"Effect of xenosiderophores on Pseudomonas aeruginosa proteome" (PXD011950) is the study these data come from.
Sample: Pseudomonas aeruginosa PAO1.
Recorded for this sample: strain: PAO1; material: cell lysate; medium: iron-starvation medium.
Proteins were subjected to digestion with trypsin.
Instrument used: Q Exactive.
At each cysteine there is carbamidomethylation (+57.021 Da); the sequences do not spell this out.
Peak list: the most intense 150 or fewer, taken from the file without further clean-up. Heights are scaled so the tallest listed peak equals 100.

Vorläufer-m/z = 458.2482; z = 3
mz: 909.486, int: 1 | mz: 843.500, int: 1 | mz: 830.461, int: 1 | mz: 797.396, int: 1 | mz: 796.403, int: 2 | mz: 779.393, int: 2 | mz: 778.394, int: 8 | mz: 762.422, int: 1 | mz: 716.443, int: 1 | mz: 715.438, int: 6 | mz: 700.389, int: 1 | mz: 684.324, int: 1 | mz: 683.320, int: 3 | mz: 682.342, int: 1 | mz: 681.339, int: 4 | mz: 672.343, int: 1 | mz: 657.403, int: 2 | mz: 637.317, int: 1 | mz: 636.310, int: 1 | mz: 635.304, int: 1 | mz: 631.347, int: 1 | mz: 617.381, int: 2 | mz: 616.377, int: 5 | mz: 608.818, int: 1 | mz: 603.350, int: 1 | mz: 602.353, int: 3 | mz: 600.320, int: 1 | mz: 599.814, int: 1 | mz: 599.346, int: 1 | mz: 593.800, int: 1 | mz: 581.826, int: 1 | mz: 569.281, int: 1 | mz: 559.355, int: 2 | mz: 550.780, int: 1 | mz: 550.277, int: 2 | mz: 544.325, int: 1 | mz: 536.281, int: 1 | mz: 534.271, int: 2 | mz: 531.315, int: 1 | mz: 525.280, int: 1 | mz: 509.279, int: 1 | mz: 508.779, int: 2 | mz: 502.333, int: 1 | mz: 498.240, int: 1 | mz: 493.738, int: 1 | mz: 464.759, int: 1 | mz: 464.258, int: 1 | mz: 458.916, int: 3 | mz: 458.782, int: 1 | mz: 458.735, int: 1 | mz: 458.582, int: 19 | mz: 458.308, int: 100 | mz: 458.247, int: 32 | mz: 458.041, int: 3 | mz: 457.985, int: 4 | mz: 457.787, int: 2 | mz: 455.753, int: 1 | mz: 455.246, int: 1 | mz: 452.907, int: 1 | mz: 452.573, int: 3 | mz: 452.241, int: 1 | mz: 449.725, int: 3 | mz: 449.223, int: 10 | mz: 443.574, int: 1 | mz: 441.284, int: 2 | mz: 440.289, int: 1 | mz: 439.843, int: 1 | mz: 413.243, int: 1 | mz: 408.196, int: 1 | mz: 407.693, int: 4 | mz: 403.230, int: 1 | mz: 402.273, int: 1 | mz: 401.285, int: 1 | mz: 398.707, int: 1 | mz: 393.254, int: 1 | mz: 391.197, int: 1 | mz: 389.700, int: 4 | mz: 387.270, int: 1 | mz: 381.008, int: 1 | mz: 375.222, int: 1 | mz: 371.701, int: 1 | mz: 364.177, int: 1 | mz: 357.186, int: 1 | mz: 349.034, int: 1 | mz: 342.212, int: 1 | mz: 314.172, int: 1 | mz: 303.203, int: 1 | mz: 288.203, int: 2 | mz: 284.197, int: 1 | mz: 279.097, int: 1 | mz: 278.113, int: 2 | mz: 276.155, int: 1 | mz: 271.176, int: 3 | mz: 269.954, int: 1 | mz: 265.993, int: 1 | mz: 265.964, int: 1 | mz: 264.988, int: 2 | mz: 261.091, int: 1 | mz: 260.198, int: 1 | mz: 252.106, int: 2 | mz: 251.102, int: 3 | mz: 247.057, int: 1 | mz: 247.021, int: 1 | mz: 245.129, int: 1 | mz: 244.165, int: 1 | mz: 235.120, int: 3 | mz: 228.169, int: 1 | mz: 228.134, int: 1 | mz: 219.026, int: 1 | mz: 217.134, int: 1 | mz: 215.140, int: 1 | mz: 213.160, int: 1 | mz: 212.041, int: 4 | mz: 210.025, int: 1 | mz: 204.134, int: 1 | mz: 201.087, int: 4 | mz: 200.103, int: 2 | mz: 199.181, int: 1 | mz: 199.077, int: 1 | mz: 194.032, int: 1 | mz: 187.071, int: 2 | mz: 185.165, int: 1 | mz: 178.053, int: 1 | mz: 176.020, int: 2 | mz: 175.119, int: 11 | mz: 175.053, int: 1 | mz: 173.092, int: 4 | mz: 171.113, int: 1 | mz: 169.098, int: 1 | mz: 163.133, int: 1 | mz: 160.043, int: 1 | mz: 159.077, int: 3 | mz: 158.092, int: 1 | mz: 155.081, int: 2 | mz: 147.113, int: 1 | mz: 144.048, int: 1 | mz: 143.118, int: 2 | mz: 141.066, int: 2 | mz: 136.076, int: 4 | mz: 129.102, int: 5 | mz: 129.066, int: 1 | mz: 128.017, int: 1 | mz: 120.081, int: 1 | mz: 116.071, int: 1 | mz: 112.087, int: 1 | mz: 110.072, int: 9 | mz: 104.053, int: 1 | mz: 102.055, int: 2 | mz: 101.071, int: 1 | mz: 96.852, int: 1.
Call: RAEGREDTAIVR
Probability: 99%
Close rivals: none in contention
Molecular formula: C55H97N21O20; Calculated monoisotopic mass: 1371.7219 Da; Precursor error: +0.7 ppm; Share of listed intensity explained: 27%; Bond coverage: 6 of 11; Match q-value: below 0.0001; Source protein: 2-oxoglutarate dehydrogenase E1 component (sucA, Q9I3D3); Residues: 841-852; Stretches of unproven order: A2-E3, G4-D7, T8-A9
Fragment assignments: 102.055 imm E, 112.087 imm R-NH3, 158.092 y1-NH3, 175.119 y1, 271.176 y5-H2O++, 284.197 int. AIV, 357.186 b3, 387.270 y3, 407.693 b7++, 408.196 b7++ M+1, 441.284 y4-NH3, 452.241 parent-H2O+++, 452.573 parent-NH3+++, 452.907 parent-NH3+++ M+1, 458.247 parent+++, 458.582 parent+++ M+1, 458.916 parent+++ M+2, 493.738 b9++, 508.779 y9++, 509.279 y9++ M+1, 550.277 b10++, 550.780 b10++ M+1, 559.355 y5, 599.814 b11++, 600.320 b11++ M+1, 608.818 y11++, 681.339 b6-H2O, 682.342 b6-H2O M+1
Likely co-fragmented peptide: AGAVNTLIR [z=2] - 129.066 b2, 200.103 b3, 288.203 y2, 401.285 y3, 502.333 y4, 616.377 y5, 843.500 y8